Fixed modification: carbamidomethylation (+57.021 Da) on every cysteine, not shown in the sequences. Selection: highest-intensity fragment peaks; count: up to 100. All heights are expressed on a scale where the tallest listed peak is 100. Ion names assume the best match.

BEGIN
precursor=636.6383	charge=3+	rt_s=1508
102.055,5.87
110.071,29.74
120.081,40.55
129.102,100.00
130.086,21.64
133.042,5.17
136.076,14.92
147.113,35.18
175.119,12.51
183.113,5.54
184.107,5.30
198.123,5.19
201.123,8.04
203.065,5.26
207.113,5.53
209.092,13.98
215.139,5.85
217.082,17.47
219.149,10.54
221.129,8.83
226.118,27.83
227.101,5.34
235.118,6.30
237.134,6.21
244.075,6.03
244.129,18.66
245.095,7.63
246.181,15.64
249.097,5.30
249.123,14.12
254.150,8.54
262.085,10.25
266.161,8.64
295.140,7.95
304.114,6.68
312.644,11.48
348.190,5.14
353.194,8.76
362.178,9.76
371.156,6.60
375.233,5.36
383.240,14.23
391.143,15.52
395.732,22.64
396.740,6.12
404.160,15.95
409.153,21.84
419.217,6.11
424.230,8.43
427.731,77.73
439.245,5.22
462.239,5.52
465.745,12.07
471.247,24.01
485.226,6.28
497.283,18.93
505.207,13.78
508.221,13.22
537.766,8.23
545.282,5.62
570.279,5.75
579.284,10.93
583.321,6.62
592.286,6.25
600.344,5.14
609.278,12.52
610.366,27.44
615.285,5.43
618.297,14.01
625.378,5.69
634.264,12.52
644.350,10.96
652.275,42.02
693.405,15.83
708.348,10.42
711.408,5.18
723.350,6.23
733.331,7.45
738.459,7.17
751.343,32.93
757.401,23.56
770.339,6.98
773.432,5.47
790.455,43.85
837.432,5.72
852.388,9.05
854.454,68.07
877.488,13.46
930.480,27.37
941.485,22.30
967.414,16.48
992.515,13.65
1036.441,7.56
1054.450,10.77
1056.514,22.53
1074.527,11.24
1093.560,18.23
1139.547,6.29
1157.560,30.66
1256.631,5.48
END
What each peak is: {"110.07": "immonium H", "120.08": "immonium F", "129.10": "y1-H2O", "130.09": "y1-NH3", "133.04": "immonium C(cam)", "147.11": "y1", "183.11": "VT-H2O internal", "201.12": "VT internal", "203.07": "DS internal", "217.08": "TD internal", "221.13": "TF-CO internal", "226.12": "b2-H2O", "227.10": "b2-NH3", "237.13": "HV internal", "244.08": "CT-H2O internal", "244.13": "b2", "245.10": "PM[+15.9949] internal", "246.18": "y2", "249.12": "TF internal", "262.09": "CT internal", "304.11": "TDS internal", "348.19": "TFV internal", "383.24": "y3", "391.14": "CTF-H2O internal", "395.73": "y7-CH4SO++", "404.16": "b3", "409.15": "CTF internal", "419.22": "y7-NH3++", "427.73": "y7++", "439.25": "y8-CH4SO++", "462.24": "y8-H2O++", "471.25": "y8++", "497.28": "y4", "505.21": "b4", "508.22": "CTFV internal", "570.28": "y10-H2O++", "579.28": "y10++", "609.28": "PM[+15.9949]LNH internal", "610.37": "y5", "634.26": "b5-H2O", "652.28": "b5", "693.41": "y6-CH4SO", "708.35": "PM[+15.9949]LNHV internal", "723.35": "a6", "733.33": "b6-H2O", "751.34": "b6", "757.40": "y6", "790.46": "y7-CH4SO", "837.43": "y7-NH3", "852.39": "b7", "854.45": "y7", "877.49": "y8-CH4SO", "941.49": "y8", "967.41": "b8", "992.52": "y9-CH4SO", "1036.44": "b9-H2O", "1054.45": "b9", "1056.51": "y9", "1093.56": "y10-CH4SO", "1139.55": "y10-H2O", "1157.56": "y10", "1256.63": "y11"}
First choice: DKCTFVTDSPM[+15.9949]LNHVK
Estimated confidence: secure, 99%
Close rivals: -
PTMs: oxidation on M11; Chemical formula: C81H130N22O27S2; Calculated mass: 1906.8917 Da; Share of listed intensity explained: 78%; Backbone bonds with an ion: 14 of 15; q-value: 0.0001; From protein: Nebulette (NEBL, O76041); Protein's organism: Homo sapiens; Neutral mass: 1906.893 Da

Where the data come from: Source organism: Homo sapiens. Experimental condition: material: right atrium biopsy; clinical group: mitral valve regurgitation; fraction: 8. The digesting enzyme was trypsin. Peptides were fragmented with HCD and the spectra were recorded on Q Exactive.